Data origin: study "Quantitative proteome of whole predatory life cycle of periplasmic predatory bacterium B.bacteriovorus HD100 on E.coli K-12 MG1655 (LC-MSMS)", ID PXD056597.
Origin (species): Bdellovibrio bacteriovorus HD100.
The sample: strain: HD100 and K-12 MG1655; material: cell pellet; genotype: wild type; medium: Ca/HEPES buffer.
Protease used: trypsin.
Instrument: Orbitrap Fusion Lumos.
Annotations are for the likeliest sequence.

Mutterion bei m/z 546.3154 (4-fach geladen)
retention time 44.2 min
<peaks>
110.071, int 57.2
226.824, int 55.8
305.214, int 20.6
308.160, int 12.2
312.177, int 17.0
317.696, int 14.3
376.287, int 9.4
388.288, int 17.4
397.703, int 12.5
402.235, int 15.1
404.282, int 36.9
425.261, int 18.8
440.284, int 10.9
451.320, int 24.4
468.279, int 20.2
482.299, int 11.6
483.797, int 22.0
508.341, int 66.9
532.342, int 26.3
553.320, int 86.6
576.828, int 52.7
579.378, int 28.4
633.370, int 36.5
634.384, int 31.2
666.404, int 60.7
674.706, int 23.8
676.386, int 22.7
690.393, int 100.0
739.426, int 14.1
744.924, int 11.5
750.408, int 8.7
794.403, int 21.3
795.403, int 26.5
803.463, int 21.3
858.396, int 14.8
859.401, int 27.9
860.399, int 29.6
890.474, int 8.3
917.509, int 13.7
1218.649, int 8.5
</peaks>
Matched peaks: y2 +HR (312.177) | y3 +I (425.261) | y4 +Q (553.320) | y5 +I (666.404) | y6 +H (803.463) | y6(2+) (402.235) | y7 +N (917.509) | b3(2+) +[TMTpro]-NDK[TMTpro] (483.797) | b5(2+) +GE (576.828) | b6(2+) +L (633.370) | b7(2+) +N (690.393) | b8-NH3(2+) (750.408) | imm(H) (110.071) | cleaved tag (305.214)
Sequence: [TMTpro]-NDK[TMTpro]GELNHIQIHR (confidence 99%)
PTMs: a TMTpro tag on the N-terminus and a TMTpro tag on K3
Elemental formula: C82[13C]14H158N26[15N]4O27
Calculated mass: 2181.2264 Da
Precursor mass error: +2.8 ppm
Explained intensity: 47%
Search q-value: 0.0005
Protein: Probable acyl-CoA dehydrogenase (Bd2924, Q6MJ59)
Protein positions: 244-256
Species: Bdellovibrio bacteriovorus
Precursor neutral mass: 2181.232 Da
Stretches of unproven order: N1-K3, G4-E5, H12-R13